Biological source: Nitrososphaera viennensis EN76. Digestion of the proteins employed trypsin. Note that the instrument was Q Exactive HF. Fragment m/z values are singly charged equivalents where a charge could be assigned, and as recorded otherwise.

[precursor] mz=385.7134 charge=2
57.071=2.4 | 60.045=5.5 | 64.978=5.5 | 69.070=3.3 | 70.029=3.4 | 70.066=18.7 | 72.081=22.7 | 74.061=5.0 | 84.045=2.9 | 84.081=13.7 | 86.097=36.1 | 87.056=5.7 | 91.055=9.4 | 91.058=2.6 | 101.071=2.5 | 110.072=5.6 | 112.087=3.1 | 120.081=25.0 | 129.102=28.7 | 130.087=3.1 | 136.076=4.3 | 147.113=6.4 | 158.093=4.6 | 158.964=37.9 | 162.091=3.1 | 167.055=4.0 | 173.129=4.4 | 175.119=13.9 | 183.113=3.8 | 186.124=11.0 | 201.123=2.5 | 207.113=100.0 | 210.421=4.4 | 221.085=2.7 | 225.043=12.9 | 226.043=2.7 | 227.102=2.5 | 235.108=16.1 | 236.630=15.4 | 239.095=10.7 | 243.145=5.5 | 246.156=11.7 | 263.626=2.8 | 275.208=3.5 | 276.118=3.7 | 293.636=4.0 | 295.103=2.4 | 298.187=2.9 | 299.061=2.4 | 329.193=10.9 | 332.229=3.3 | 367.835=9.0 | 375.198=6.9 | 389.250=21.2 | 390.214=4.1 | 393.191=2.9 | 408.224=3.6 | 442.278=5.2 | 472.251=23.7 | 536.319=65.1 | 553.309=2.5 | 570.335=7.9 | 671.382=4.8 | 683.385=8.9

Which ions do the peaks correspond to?
mz,ion
147.113,y1 +K
275.208,y2 +K
332.229,y3 +G
389.250,y4 +G
536.319,y5 +F
683.385,y6 +F
235.108,b2 +SF
129.102,y1-18
130.087,y1-17
60.045,a1
207.113,a2
243.145,internal-GGK
390.214,internal-FGGK
84.081,immonium K-17
120.081,immonium F

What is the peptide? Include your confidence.
SFFGGKK (confidence 0.99)

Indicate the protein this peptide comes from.
Uncharacterized protein (NVIE_020970, A0A060HLJ3), residues 58 to 64.

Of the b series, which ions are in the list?
b2.

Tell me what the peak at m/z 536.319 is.
At m/z 536.319 the ion is y5, which denotes the last 5 residues (FGGKK), charge 1+.

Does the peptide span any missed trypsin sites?
No cut occurred after K6, so the count is 1.